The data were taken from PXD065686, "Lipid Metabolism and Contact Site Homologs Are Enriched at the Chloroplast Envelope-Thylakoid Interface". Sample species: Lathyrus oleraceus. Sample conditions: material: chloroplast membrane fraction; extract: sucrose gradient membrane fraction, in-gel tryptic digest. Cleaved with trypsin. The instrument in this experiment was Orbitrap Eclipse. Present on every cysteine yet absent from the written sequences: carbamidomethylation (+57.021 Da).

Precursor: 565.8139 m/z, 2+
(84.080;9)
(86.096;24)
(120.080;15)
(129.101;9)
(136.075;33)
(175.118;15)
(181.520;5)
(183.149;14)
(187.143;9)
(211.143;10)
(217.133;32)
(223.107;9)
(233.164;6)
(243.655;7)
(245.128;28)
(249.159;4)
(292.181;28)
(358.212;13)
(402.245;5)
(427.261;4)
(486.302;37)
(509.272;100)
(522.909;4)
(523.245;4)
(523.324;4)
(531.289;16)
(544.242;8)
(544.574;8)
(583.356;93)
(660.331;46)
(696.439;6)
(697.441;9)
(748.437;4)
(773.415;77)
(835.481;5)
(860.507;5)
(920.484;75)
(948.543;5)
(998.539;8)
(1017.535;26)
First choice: IPFLEEQVR - 99%
Modifications: none; Formula: C52H83N13O15; Calculated mass: 1129.6132 Da; Error: +0.1 ppm; Bond coverage: 7 of 8; Protein match: Protein PLASTID TRANSCRIPTIONALLY ACTIVE 7 (KIW84_052356, A0A9D5AF15); Taxon: Pisum sativum; Order not fixed by the main ion series: Q7-V8
Annotated peaks: 86.10 (imm(L/I)) | 120.08 (imm(F)) | 175.12 (y1+) | 183.15 (a2+) | 211.14 (b2+) | 217.13 (internal-PF-CO) | 245.13 (internal-PF) | 358.21 (b3+) | 402.25 (y3+) | 509.27 (y8++) | 531.29 (y4+) | 660.33 (y5+) | 773.42 (y6+) | 920.48 (y7+) | 1017.54 (y8+)